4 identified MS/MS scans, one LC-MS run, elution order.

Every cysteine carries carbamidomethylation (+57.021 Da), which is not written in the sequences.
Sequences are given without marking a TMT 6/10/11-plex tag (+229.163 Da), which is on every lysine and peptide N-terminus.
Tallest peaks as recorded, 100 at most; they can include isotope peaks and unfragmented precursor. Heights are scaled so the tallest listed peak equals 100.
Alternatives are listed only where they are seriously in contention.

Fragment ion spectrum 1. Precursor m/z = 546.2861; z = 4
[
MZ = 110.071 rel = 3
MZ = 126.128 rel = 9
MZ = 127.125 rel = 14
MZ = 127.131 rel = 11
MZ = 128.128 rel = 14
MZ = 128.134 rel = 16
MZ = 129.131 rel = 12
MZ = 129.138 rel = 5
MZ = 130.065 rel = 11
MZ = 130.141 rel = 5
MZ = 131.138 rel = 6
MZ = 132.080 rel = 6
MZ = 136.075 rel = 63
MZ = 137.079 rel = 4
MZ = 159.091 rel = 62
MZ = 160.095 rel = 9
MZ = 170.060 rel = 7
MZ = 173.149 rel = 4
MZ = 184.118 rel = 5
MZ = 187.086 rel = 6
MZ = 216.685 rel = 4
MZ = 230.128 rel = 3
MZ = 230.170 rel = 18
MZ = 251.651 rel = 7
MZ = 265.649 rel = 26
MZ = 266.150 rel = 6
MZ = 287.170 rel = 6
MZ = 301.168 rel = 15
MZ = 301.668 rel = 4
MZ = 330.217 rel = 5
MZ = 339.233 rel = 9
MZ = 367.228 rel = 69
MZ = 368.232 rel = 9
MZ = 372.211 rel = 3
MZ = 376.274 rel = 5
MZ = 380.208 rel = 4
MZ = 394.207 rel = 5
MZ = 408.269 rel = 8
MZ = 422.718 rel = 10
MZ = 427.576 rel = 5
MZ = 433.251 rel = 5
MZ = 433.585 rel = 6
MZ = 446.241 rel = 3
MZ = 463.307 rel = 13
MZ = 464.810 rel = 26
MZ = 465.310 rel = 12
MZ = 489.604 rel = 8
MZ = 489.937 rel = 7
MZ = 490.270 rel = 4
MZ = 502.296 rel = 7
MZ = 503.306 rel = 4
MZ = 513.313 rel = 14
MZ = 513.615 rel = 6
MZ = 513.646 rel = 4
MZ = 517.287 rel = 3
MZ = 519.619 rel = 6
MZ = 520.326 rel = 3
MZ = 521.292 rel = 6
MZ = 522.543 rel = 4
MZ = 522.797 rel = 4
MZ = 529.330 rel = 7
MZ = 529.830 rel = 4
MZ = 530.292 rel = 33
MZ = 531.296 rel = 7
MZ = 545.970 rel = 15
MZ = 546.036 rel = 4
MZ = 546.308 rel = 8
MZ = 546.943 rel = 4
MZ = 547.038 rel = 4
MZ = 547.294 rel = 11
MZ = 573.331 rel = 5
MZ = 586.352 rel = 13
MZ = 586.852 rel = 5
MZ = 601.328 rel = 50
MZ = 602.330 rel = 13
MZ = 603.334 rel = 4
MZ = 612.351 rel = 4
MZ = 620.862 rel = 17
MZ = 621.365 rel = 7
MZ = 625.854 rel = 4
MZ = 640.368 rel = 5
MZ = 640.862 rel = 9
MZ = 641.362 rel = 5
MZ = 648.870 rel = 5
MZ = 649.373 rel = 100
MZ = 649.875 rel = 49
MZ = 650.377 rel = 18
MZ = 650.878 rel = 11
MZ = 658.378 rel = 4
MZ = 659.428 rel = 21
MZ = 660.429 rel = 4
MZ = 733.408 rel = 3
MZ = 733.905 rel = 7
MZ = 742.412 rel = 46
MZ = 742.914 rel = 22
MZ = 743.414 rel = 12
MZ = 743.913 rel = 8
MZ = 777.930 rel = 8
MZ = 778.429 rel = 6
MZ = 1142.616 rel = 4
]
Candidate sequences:
1) HYAWGS(+79.97)NELRPVSK, confident, 99%
Fragment annotation: 649.37 y10-H3PO4++, 367.23 b1, 136.08 imm. Y, 159.09 imm. W, 601.33 b3, 649.88 y10-H3PO4++ isotope, 742.41 y11-H3PO4++, 530.29 b2, 265.65 b2++, 464.81 y6++, 742.91 y11-H3PO4++ isotope, 659.43 y4, 650.38 y10-H3PO4++ 2nd isotope, 230.17 tag ion, 620.86 y9-H3PO4++, 128.13 reporter ion, 301.17 b3++, 128.13 reporter ion, 127.13 reporter ion, 463.31 y2, 602.33 b3 isotope, 586.35 y8++, 129.13 reporter ion, 465.31 y6++ isotope, 743.41 y11-H3PO4++ 2nd isotope, 650.88 y10-H3PO4++ 3rd isotope, 127.13 reporter ion, 422.72 b5++, 126.13 reporter ion, 339.23 a1, 368.23 b1 isotope, 160.10 imm. W isotope, 408.27 y5++, 777.93 y12-H3PO4++, 743.91 y11-H3PO4++ 3rd isotope, 621.37 y9-H3PO4++ isotope, 531.30 b2 isotope, 529.33 y7++, 502.30 a2, 131.14 reporter ion, 266.15 b2++ isotope, 778.43 y12-H3PO4++ isotope, 376.27 y1, 129.14 reporter ion, 586.85 y8++ isotope, 130.14 reporter ion, 573.33 a3, 184.12 b1++, 394.21 b4++, 330.22 y4++, 137.08 imm. Y isotope, 603.33 b3 2nd isotope, 660.43 y4 isotope, 301.67 b3++ isotope, 529.83 y7++ isotope, 520.33 y7-H2O++, 110.07 imm. H

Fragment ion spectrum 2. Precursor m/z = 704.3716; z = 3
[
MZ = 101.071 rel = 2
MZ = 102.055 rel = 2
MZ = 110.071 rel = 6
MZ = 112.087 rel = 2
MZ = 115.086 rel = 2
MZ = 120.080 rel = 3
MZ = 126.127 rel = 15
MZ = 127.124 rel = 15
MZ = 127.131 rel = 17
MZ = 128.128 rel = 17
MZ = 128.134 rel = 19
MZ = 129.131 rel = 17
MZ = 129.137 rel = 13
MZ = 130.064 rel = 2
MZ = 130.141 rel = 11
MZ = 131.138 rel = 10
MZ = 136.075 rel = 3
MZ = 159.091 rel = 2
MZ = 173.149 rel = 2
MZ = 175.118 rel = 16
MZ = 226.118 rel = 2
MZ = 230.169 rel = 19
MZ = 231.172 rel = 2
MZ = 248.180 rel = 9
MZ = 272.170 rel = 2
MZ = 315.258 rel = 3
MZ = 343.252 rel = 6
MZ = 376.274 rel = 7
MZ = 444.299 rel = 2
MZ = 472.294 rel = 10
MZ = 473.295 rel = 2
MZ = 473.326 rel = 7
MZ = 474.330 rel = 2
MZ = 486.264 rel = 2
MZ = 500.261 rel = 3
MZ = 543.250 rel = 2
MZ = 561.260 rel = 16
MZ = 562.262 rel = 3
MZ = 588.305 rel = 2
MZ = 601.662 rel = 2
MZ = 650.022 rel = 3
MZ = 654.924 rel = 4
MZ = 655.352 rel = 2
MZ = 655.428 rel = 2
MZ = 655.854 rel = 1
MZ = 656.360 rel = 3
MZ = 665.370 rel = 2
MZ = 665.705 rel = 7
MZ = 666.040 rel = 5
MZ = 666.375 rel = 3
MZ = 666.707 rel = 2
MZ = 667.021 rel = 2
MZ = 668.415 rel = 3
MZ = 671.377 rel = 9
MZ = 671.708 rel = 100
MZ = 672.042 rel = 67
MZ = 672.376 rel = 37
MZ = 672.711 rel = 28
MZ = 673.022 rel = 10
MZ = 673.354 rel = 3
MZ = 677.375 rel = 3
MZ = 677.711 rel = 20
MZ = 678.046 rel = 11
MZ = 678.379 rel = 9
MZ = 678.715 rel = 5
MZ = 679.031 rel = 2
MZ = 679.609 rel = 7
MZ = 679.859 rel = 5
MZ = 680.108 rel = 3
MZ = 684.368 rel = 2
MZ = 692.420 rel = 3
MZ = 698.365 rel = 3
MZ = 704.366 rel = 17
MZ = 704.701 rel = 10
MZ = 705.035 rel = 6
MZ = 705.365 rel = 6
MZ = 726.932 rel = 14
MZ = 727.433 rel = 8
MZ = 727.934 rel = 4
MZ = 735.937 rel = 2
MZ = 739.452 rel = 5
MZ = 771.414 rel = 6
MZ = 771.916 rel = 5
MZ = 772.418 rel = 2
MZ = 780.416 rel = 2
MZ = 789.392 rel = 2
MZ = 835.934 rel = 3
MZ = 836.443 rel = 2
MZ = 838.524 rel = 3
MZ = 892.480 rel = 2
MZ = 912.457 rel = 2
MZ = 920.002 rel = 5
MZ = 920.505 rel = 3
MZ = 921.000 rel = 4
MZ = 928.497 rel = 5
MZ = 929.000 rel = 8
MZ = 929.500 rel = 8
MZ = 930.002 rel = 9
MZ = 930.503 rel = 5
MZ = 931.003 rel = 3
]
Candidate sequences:
1) IEPVAVMGKS(+79.97)PSSDR, confident, 98%
Fragment annotation: 671.71 precursor-H3PO4+++, 672.04 precursor-H3PO4+++ isotope, 672.38 precursor-H3PO4+++ 2nd isotope, 672.71 precursor-H3PO4+++ 3rd isotope, 230.17 tag ion, 128.13 reporter ion, 127.13 reporter ion, 128.13 reporter ion, 704.37 precursor+++, 129.13 reporter ion, 561.26 y5, 175.12 y1, 127.12 reporter ion, 126.13 reporter ion, 726.93 b10-H3PO4++, 129.14 reporter ion, 130.14 reporter ion, 131.14 reporter ion, 704.70 precursor+++ isotope, 472.29 b2, 727.43 b10-H3PO4++ isotope, 771.41 y13-H3PO4++, 343.25 b1, 705.37 precursor+++ 3rd isotope, 705.04 precursor+++ 2nd isotope, 920.00 b14-H3PO4++, 771.92 y13-H3PO4++ isotope, 739.45 b5, 727.93 b10-H3PO4++ 2nd isotope, 921.00 b14-H3PO4++ 2nd isotope, 835.93 y14-H3PO4++, 692.42 b9++, 315.26 a1, 668.42 b4, 562.26 y5 isotope, 838.52 b6, 920.51 b14-H3PO4++ isotope, 698.37 precursor-H2O+++, 102.06 imm. E, 836.44 y14-H3PO4++ isotope, 772.42 y13-H3PO4++ 2nd isotope, 473.30 b2 isotope, 112.09 imm. R-NH3, 588.31 y9-H3PO4++, 543.25 y5-H2O, 444.30 a2, 231.17 tag ion isotope

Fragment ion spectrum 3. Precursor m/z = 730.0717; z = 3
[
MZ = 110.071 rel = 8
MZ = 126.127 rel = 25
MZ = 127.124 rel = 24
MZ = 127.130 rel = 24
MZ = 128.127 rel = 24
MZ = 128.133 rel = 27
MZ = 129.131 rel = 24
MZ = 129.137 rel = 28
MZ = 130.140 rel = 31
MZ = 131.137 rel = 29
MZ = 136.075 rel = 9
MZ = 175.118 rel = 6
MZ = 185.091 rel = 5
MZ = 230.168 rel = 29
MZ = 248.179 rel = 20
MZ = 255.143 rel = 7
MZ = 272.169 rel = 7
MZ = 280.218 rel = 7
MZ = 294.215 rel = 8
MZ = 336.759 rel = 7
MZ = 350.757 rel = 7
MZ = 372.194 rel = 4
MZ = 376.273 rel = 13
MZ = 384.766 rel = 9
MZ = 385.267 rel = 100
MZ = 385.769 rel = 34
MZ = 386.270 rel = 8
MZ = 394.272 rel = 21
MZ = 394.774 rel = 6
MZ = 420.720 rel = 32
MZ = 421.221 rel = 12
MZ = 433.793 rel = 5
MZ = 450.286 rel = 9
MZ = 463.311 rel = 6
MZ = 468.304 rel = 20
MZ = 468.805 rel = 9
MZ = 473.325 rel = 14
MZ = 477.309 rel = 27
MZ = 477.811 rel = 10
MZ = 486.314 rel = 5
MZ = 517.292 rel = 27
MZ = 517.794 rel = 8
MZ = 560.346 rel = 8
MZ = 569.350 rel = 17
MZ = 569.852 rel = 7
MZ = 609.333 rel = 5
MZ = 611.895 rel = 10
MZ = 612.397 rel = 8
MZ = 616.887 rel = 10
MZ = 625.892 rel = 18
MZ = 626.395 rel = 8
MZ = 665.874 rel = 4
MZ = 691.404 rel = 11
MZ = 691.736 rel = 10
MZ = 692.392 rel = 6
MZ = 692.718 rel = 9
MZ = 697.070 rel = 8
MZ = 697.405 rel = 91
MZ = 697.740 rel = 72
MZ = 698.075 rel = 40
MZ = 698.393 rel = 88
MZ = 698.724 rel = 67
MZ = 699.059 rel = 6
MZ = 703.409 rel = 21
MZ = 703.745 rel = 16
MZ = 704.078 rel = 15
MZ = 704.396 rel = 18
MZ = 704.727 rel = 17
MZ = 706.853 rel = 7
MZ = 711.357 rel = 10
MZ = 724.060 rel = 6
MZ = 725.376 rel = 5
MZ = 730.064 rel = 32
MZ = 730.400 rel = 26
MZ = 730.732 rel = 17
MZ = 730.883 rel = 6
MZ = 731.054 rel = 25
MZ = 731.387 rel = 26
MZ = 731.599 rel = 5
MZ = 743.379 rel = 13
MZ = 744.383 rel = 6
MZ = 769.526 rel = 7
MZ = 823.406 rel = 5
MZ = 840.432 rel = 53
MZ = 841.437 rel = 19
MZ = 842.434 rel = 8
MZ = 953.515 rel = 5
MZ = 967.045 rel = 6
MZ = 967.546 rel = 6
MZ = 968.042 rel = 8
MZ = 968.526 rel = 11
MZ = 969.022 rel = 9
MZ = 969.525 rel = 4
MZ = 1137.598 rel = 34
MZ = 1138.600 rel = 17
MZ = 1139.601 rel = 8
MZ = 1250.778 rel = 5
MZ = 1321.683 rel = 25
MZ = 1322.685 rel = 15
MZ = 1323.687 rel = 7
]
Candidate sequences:
1) KLS(+79.97)PSPSLPPTCIPR, confident, 99%
Fragment annotation: 385.27 b3-H3PO4++, 697.41 precursor-H3PO4+++, 697.74 precursor-H3PO4+++ isotope, 840.43 y7, 698.08 precursor-H3PO4+++ 2nd isotope, 1137.60 y10, 385.77 b3-H3PO4++ isotope, 420.72 y7++, 730.06 precursor+++, 130.14 reporter ion, 131.14 reporter ion, 230.17 tag ion, 129.14 reporter ion, 477.31 b5-H3PO4++, 517.29 b5-H2O++, 128.13 reporter ion, 730.40 precursor+++ isotope, 1321.68 y12, 126.13 reporter ion, 127.13 reporter ion, 129.13 reporter ion, 127.12 reporter ion, 128.13 reporter ion, 841.44 y7 isotope, 625.89 b8-H3PO4++, 569.35 b7-H3PO4++, 730.73 precursor+++ 2nd isotope, 1138.60 y10 isotope, 1322.69 y12 isotope, 743.38 y6, 421.22 y7++ isotope, 477.81 b5-H3PO4++ isotope, 294.22 b1++, 842.43 y7 2nd isotope, 1139.60 y10 2nd isotope, 517.79 b5-H2O++ isotope, 386.27 b3-H3PO4++ 2nd isotope, 626.40 b8-H3PO4++ isotope, 272.17 y2, 769.53 b3-H3PO4, 569.85 b7-H3PO4++ isotope, 350.76 b2++, 1323.69 y12 2nd isotope, 255.14 y2-NH3, 724.06 precursor-H2O+++, 175.12 y1, 744.38 y6 isotope, 823.41 y7-NH3, 433.79 b4-H3PO4++, 185.09 internal PS, 609.33 b7-H2O++, 953.52 y8, 725.38 y6-H2O, 1250.78 b8-H3PO4, 665.87 b8-H2O++, 372.19 y6++

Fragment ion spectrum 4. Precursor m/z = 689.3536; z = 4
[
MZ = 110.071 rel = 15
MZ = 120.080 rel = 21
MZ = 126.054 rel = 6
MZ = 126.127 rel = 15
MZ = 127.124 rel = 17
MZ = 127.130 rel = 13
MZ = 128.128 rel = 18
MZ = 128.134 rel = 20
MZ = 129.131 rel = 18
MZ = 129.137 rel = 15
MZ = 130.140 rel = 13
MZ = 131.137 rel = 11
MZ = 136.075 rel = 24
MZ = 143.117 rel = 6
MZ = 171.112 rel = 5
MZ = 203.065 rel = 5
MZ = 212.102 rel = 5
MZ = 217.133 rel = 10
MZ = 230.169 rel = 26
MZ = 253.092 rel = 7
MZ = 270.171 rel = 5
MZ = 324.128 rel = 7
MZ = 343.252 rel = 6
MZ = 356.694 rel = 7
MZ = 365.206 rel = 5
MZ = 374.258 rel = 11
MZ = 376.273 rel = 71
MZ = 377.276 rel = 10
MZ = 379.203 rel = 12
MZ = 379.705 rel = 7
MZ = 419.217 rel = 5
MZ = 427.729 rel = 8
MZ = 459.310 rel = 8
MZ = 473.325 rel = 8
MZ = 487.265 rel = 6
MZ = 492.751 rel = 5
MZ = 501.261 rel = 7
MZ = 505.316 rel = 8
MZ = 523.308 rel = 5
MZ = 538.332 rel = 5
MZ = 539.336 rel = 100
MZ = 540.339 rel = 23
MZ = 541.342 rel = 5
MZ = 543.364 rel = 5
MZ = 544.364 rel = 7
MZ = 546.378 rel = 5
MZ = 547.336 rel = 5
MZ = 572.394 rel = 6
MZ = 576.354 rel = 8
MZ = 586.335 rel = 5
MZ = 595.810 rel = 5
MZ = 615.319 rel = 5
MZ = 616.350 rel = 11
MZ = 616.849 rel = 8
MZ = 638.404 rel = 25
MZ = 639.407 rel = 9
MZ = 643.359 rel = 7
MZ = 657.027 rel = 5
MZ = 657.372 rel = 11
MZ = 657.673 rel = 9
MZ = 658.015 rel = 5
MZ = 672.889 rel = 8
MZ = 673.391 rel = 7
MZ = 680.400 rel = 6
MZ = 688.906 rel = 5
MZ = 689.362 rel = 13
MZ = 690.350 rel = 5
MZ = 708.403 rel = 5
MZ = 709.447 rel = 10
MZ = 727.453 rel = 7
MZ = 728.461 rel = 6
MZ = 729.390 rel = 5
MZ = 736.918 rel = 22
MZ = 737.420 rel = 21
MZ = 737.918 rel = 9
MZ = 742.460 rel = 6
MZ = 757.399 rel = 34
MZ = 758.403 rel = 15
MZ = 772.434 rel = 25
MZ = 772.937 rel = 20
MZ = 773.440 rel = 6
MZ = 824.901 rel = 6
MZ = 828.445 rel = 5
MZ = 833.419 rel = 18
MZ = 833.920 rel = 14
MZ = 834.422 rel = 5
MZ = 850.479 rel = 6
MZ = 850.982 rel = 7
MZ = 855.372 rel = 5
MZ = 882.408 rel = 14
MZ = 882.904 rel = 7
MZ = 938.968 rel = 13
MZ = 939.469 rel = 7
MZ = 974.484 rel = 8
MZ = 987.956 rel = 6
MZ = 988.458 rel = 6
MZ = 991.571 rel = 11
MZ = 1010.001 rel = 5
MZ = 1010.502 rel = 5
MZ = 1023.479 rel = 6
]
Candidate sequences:
1) ISSGS(+79.97)NPFLDIAHDPNAAVYK, probable, 90%
2) ISS(+79.97)GSNPFLDIAHDPNAAVYK, unlikely, 10%
Fragment annotation for the leading candidate: 539.34 y2, 376.27 y1, 757.40 b6-H3PO4, 230.17 tag ion, 638.40 y3, 136.08 imm. Y, 540.34 y2 isotope, 120.08 imm. F, 128.13 reporter ion, 833.42 b14-H3PO4++, 128.13 reporter ion, 129.13 reporter ion, 127.12 reporter ion, 126.13 reporter ion, 758.40 b6-H3PO4 isotope, 129.14 reporter ion, 110.07 imm. H, 882.41 b14++, 833.92 b14-H3PO4++ isotope, 130.14 reporter ion, 938.97 b16-H3PO4++, 127.13 reporter ion, 131.14 reporter ion, 991.57 y7, 709.45 y4, 377.28 y1 isotope, 639.41 y3 isotope, 974.48 b17-H3PO4++, 643.36 b5-H3PO4, 253.09 internal HD, 324.13 internal AHD, 939.47 b16-H3PO4++ isotope, 882.90 b14++ isotope, 1023.48 b17++, 824.90 b13++, 343.25 b1, 987.96 b16++, 143.12 internal AV-CO, 988.46 b16++ isotope, 1010.00 b18-H3PO4++, 1010.50 b18-H3PO4++ isotope, 834.42 b14-H3PO4++ 2nd isotope, 270.17 y2++, 541.34 y2 2nd isotope, 212.10 internal NP, 855.37 b6, 171.11 internal AV, 828.45 y13++

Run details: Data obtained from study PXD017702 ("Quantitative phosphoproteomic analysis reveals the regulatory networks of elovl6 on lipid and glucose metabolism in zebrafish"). Organism(s): Danio rerio. Liver lysis in 8 M urea, trypsin digestion, TMT labelling and pooling, high-pH reverse-phase fractionation into 6 fractions, IMAC phosphopeptide enrichment; nanoLC (EASY-nLC 1000) Q Exactive Plus DDA, HCD. Conditions of this sample: material: liver; extract: IMAC phosphopeptide enrichment; tmt mix: wild type and elovl6 knockout livers. Digested with trypsin. Peptides were fragmented with HCD and the spectra were recorded on Q Exactive Plus.